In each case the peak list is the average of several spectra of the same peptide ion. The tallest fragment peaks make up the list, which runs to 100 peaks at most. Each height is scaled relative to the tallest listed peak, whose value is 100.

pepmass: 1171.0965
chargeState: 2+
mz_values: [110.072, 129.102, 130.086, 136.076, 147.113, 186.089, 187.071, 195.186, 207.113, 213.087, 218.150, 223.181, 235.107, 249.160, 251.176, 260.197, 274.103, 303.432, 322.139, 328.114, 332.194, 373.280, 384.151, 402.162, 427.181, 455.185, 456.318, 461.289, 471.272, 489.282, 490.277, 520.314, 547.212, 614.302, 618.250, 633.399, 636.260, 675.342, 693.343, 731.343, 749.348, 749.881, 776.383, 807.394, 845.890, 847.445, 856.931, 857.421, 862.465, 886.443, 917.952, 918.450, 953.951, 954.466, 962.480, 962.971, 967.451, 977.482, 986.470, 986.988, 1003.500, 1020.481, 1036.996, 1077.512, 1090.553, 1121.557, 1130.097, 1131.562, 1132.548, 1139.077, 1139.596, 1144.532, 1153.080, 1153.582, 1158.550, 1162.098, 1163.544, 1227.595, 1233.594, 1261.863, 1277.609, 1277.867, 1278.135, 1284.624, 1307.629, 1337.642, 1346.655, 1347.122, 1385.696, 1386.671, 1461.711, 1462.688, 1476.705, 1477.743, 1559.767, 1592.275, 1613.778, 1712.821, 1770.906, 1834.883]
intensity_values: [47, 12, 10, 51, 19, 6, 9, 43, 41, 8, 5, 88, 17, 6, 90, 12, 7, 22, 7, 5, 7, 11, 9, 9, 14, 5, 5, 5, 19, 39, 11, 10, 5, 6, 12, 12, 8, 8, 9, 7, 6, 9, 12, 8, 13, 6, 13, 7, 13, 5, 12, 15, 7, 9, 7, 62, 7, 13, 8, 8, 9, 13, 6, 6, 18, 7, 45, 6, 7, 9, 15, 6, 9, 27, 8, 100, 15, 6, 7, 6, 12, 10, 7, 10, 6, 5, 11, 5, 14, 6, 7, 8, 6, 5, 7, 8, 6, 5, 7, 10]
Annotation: imm H at 110.072; y1-H2O at 129.102; y1-NH3 at 130.086; y1 at 147.113; y2 at 260.197; y3 at 373.280; y4-CH4SO at 456.318; b4-H2O at 489.282; b4-H2O M+1 at 490.277; y4 at 520.314; y5 at 633.399; b13-H2O++ at 731.343; b15-H2O++ at 845.890; b7-H2O at 847.445; y7 at 862.465; y16++ at 917.952; y16++ M+1 at 918.450; b8-NH3 at 962.480; y8 at 977.482; y9 at 1090.553; b10-H2O at 1132.548; precursor-H2O++ at 1162.098; b11-H2O at 1233.594; b12-H2O at 1346.655; b13-H2O at 1461.711; b13-NH3 at 1462.688; y13 at 1476.705; y16-CH4SO at 1770.906; y16 at 1834.883
ID: IITH[Acetyl]PNFNGNTLDNDIM[Oxidation]LIK
Posterior probability: 99%
Molecular formula: C103H165N27O33S | Bond coverage: 10 of 19

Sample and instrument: Sample: Escherichia coli. The technique used to fragment the peptides was HCD.